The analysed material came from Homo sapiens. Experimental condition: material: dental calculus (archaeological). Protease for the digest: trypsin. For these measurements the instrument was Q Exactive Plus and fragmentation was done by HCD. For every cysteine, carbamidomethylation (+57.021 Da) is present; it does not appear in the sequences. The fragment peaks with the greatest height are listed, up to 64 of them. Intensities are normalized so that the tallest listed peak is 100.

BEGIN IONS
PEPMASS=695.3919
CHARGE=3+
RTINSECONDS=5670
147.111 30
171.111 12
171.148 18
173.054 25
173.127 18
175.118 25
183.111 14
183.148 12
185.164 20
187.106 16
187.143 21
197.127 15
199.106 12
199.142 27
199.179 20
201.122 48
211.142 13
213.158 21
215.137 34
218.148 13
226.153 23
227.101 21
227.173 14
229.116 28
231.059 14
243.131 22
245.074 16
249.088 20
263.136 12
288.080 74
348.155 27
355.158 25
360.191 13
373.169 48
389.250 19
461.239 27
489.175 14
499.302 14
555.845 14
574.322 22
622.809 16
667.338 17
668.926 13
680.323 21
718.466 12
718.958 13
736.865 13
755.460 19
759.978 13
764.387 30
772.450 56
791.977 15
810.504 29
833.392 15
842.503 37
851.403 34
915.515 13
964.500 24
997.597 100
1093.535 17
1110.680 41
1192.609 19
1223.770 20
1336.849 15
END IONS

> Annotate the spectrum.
{"y1": 147.111, "y2": 218.148, "y7": 772.450, "y9": 997.597, "y9++": 499.302, "y10": 1110.680, "y10++": 555.845, "y11": 1223.770, "y12": 1336.849, "y12++": 668.926, "y13++": 718.466, "y14++": 791.977, "y15++": 842.503, "b2": 173.054, "b3": 288.080, "y2-NH3": 201.122, "y14-CH4SO++": 759.978, "y15-CH4SO++": 810.504, "TM[Oxidation]V internal": 348.155, "M[Oxidation]VL internal": 360.191, "ITM[Oxidation]V internal": 461.239}

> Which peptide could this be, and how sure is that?
#1 GDDITM[Oxidation]VLILPKPEKSLAK (confidence 99%)

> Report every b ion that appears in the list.
b2 and b3.

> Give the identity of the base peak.
You are looking at y9 at m/z 997.597, which corresponds to the last 9 residues (PKPEKSLAK), charge 1+.

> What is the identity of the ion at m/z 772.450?
It is y7 at m/z 772.450: the last 7 residues (PEKSLAK), charge 1+.